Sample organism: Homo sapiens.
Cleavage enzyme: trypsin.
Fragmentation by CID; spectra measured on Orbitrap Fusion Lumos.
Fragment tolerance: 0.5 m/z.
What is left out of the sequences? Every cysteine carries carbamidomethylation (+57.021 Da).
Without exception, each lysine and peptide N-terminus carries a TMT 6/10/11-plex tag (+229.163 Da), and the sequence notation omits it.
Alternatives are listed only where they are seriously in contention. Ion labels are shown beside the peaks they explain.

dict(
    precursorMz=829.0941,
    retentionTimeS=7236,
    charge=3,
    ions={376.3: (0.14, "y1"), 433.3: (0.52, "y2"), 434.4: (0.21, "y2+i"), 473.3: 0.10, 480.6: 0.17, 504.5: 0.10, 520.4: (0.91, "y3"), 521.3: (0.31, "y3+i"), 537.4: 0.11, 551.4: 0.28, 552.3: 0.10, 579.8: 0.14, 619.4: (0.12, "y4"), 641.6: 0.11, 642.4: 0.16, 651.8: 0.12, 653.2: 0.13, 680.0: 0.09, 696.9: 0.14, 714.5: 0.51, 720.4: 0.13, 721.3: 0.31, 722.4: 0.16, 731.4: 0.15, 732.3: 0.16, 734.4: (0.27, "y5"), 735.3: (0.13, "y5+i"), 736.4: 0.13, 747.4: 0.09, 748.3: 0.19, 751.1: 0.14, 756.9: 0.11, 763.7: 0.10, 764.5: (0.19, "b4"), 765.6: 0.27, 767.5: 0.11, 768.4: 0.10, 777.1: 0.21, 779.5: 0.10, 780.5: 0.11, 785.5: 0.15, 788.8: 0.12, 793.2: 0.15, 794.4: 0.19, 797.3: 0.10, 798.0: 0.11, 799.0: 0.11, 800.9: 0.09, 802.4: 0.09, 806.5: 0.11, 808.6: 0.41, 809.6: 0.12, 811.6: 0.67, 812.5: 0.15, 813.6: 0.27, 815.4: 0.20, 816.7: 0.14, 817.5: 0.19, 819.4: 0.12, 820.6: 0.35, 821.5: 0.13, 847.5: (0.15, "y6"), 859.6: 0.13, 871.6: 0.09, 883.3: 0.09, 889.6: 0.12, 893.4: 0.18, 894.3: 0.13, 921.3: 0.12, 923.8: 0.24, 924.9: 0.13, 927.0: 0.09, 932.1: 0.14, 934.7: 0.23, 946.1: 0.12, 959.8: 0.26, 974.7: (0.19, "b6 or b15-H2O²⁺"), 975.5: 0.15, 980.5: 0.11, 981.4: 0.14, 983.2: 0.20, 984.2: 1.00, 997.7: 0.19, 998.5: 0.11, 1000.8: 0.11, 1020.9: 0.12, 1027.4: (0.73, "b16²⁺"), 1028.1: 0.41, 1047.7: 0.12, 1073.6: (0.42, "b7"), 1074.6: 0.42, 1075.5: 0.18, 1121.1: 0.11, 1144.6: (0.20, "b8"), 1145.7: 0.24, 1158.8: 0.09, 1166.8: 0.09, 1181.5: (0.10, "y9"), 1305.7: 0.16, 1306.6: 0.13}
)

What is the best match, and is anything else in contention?
IEYEPLVACSSCLDVSGK
How sure: firm, 99%
Alternatives: nothing close

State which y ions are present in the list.
y1, y2, y3, y4, y5, y6 and y9.

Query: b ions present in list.
b4, b7, b8 and b16.

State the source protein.
Nibrin (NBN, O60934), residues 108 to 125.